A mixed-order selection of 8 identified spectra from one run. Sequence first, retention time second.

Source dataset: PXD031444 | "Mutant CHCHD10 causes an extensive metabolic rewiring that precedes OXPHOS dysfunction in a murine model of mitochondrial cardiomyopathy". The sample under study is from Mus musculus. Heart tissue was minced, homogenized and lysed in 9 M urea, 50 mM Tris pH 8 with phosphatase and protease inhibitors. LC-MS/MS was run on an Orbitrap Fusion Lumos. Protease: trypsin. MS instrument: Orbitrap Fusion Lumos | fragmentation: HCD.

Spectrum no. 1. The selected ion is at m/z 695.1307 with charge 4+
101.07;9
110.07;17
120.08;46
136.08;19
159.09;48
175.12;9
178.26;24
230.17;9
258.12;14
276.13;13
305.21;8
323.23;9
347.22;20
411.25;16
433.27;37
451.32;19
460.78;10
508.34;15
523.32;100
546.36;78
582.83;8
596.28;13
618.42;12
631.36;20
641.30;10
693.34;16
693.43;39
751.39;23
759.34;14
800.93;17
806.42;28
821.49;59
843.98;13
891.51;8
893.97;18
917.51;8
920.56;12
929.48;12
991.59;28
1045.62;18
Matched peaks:
101.07 → immonium Q
110.07 → immonium H
120.08 → immonium F
159.09 → immonium W
175.12 → y1
258.12 → int(AW)
276.13 → int(FQ)
305.21 → cleaved tag
433.27 → b1
523.32 → y6++
546.36 → b2
693.43 → b3
751.39 → y10++
800.93 → y11++
821.49 → b4
893.97 → y12++
920.56 → b5
929.48 → y13++
991.59 → b6
1045.62 → y6
Top candidate: [+304.2071]-QIFQVAWVDPEDPHK[+304.2071]GFR
Certainty: 0.99
Retention time: 76.9 min

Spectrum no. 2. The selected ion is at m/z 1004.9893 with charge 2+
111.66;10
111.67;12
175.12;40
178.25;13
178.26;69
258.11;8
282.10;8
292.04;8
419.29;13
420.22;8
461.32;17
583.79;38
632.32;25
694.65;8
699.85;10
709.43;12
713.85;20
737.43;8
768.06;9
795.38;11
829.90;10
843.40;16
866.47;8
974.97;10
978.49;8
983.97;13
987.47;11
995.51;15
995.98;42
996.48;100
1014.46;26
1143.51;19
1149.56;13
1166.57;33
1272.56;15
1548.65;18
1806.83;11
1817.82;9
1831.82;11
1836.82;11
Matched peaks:
175.12 → y1
420.22 → y4
461.32 → b1
583.79 → b7++
632.32 → b8++
709.43 → a3
713.85 → b9++
737.43 → b3
795.38 → b10++
829.90 → b11-H2O++
843.40 → y7
866.47 → b4
978.49 → b5-NH3
995.51 → b5
995.98 → parent-H2O++
996.48 → parent-NH3++
1014.46 → y9
1143.51 → y10
1149.56 → b7-NH3
1166.57 → b7
1272.56 → y11
1548.65 → y13
1817.82 → b13-NH3
Top candidate: [+304.2071]-RFEEEGNPYYSSAR
Certainty: 0.99
Retention time: 29.9 min

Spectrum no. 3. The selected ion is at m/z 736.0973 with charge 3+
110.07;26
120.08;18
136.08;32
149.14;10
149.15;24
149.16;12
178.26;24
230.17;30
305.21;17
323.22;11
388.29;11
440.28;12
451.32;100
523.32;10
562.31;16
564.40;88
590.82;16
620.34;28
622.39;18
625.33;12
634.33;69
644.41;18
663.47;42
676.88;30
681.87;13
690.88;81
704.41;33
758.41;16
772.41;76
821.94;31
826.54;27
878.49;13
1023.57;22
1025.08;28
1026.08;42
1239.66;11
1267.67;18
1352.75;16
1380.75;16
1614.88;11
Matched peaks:
120.08 → immonium F
136.08 → immonium Y
305.21 → cleaved tag
451.32 → y1
562.31 → b7++
564.40 → y2
590.82 → b8++
625.33 → b9-H2O++
634.33 → b9++
663.47 → y3
681.87 → b10-H2O++
690.88 → b10++
772.41 → b11++
821.94 → b12++
826.54 → y4
878.49 → b13++
1239.66 → a9
1267.67 → b9
1352.75 → a10
1380.75 → b10
1614.88 → y12-H2O
Top candidate: [+304.2071]-RLGFSEEGSLYVLK[+304.2071]
Certainty: 0.99
Retention time: 71.4 min

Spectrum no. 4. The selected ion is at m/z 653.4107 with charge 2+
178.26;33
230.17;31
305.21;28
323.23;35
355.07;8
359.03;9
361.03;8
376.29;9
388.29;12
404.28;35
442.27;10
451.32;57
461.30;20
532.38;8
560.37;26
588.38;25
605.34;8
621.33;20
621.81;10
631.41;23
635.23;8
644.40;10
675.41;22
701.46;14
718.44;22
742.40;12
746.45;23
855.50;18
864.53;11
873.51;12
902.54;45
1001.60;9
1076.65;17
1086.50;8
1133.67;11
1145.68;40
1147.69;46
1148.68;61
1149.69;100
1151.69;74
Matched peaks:
305.21 → cleaved tag
376.29 → a1
404.28 → b1
451.32 → y1
461.30 → b2
532.38 → a3
560.37 → b3
588.38 → y2
631.41 → b4
644.40 → parent-H2O++
675.41 → y3
718.44 → b5
746.45 → y4
855.50 → b6
902.54 → y6
Top candidate: [+304.2071]-VGVASHK[+304.2071]
Certainty: 0.99
Retention time: 19.5 min

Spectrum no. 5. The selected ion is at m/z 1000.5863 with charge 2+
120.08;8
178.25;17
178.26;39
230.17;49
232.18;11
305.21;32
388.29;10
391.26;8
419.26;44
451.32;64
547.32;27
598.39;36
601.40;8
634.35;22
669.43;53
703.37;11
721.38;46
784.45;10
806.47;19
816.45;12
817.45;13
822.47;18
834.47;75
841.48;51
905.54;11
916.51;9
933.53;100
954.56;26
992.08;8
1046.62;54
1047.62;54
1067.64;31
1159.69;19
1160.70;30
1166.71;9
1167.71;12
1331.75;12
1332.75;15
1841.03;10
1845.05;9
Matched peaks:
120.08 → immonium F
305.21 → cleaved tag
391.26 → a1
419.26 → b1
451.32 → y1
547.32 → b2
598.39 → y2
634.35 → b3
669.43 → y3
703.37 → b4-H2O
721.38 → b4
784.45 → y4
806.47 → a5
816.45 → b5-H2O
834.47 → b5
841.48 → y5
905.54 → a6
916.51 → b6-NH3
933.53 → b6
954.56 → y6
992.08 → parent-NH3++
1046.62 → b7
1047.62 → b7 isotope
1067.64 → y7
1159.69 → b8
1166.71 → y8
1167.71 → y8 isotope
1331.75 → b10
1332.75 → b10 isotope
Top candidate: [+304.2071]-NQSSLVLIGDAFK[+304.2071]
Certainty: 0.99
Retention time: 85.8 min

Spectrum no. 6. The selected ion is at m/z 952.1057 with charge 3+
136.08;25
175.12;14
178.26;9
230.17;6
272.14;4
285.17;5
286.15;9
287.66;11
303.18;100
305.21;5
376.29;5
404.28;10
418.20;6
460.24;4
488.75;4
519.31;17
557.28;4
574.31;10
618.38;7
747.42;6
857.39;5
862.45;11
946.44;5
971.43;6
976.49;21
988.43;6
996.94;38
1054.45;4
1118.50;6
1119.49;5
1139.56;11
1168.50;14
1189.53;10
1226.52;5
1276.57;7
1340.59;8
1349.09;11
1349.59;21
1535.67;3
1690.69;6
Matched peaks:
136.08 → immonium Y
175.12 → y1
272.14 → int(DR)
285.17 → y2-H2O
286.15 → y2-NH3
287.66 → y4++
303.18 → y2
305.21 → cleaved tag
376.29 → a1
404.28 → b1
418.20 → y3
519.31 → b2
557.28 → y4-NH3
574.31 → y4
618.38 → b3
747.42 → b4
857.39 → y7-NH3
862.45 → b5
946.44 → parent-NH3+++
971.43 → y8-NH3
976.49 → b7
988.43 → y17-NH3++
996.94 → y17++
1054.45 → y18++
1118.50 → y9-NH3
1139.56 → b8
1168.50 → y20++
1189.53 → y10-NH3
1276.57 → b20++
1340.59 → b21++
1535.67 → y13-NH3
Top candidate: [+304.2071]-VDVEDGGYYSC[+57.0215]VAFNGQDRDQR
Certainty: 0.99
Retention time: 52.9 min

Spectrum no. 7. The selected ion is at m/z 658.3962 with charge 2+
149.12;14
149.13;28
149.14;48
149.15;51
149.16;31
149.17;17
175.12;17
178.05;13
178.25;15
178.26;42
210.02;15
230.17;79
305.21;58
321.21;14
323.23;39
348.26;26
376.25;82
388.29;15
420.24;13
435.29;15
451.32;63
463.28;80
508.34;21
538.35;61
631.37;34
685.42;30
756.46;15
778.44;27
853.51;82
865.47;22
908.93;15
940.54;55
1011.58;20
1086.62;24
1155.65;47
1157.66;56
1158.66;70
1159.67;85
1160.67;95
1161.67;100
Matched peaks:
305.21 → cleaved tag
348.26 → a1
376.25 → b1
435.29 → a2
451.32 → y1
463.28 → b2
538.35 → y2
631.37 → b4
685.42 → y3
756.46 → y4
778.44 → b5
853.51 → y5
865.47 → b6
940.54 → y6
Top candidate: [+304.2071]-ASPAFSK[+304.2071]
Certainty: 0.99
Retention time: 36.9 min

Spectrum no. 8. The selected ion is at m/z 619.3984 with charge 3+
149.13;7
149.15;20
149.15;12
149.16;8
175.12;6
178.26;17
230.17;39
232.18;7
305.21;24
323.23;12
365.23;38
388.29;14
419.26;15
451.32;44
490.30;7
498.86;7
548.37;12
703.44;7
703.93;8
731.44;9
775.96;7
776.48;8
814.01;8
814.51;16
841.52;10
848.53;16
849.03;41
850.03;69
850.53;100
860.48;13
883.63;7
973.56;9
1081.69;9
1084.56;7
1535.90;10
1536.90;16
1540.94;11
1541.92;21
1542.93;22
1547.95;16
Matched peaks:
305.21 → cleaved tag
419.26 → b1
451.32 → y1
490.30 → b2
498.86 → y3++
703.44 → b7++
731.44 → b4
860.48 → b5
883.63 → y2
973.56 → b6
Top candidate: [+304.2071]-NAQLELK[+304.2071]K[+304.2071]
Certainty: 0.99
Retention time: 44.1 min